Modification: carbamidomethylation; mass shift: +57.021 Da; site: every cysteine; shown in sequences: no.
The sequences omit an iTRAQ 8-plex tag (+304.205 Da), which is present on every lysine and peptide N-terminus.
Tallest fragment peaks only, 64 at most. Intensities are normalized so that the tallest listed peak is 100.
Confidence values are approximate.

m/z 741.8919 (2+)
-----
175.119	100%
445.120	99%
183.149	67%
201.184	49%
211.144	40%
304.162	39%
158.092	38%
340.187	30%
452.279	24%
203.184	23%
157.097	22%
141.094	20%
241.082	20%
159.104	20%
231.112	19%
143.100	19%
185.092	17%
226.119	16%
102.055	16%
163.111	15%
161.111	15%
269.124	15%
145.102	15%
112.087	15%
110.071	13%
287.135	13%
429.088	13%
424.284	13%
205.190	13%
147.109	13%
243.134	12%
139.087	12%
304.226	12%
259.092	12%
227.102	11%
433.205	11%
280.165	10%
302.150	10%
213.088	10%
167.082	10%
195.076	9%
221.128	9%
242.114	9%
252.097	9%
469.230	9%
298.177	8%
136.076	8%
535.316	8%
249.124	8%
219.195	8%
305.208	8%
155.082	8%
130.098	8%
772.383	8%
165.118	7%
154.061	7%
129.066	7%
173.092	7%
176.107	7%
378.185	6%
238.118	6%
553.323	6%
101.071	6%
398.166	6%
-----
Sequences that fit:
* FTASPLEEER	confident
Chemical formula: C58[13C]7H103N16[15N]O22 | Theoretical neutral mass: 1481.7669 Da | Explained intensity: 32% | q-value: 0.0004 | Protein match: Biliverdin reductase A (Blvra, P46844) | Position in protein: 151-160 | Measured neutral mass: 1481.769 Da | Residues whose order the peaks leave open: A3-S4, P5-E7
Fragment matches:
-----
175.119	100% "y1"
445.120	99% "?"
183.149	67% "?"
201.184	49% "?"
211.144	40% "?"
304.162	39% "y2"
158.092	38% "y1-NH3"
340.187	30% "PLE internal"
452.279	24% "b1"
203.184	23% "?"
157.097	22% "?"
141.094	20% "?"
241.082	20% "?"
159.104	20% "?"
231.112	19% "?"
143.100	19% "?"
185.092	17% "?"
226.119	16% "?"
102.055	16% "immonium E"
163.111	15% "?"
161.111	15% "?"
269.124	15% "?"
145.102	15% "?"
112.087	15% "immonium R-NH3"
110.071	13% "?"
287.135	13% "y2-NH3"
429.088	13% "?"
424.284	13% "a1"
205.190	13% "?"
147.109	13% "?"
243.134	12% "?"
139.087	12% "?"
304.226	12% "?"
259.092	12% "?"
227.102	11% "?"
433.205	11% "y3"
280.165	10% "SPL-H2O internal"
302.150	10% "?"
213.088	10% "?"
167.082	10% "?"
195.076	9% "?"
221.128	9% "?"
242.114	9% "?"
252.097	9% "?"
469.230	9% "PLEE internal"
298.177	8% "SPL internal"
136.076	8% "?"
535.316	8% "b2-H2O"
249.124	8% "?"
219.195	8% "?"
305.208	8% "intact tag"
155.082	8% "?"
130.098	8% "?"
772.383	8% "y6"
165.118	7% "?"
154.061	7% "?"
129.066	7% "?"
173.092	7% "?"
176.107	7% "?"
378.185	6% "y6-NH3 2+"
238.118	6% "?"
553.323	6% "b2"
101.071	6% "?"
398.166	6% "?"
-----

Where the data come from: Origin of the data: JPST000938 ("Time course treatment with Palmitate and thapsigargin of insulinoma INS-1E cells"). The sample analysed here came from Rattus rattus. Proteins digested, iTRAQ 8-plex labelled, pooled, fractionated by liquid chromatography (fractions each run separately), analysed by LC-MS/MS on LTQ Orbitrap Velos. The sample: material: INS-1E insulinoma cells; strain: INS-1E. Digest: trypsin. Fragmentation by HCD; spectra measured on LTQ Orbitrap Velos.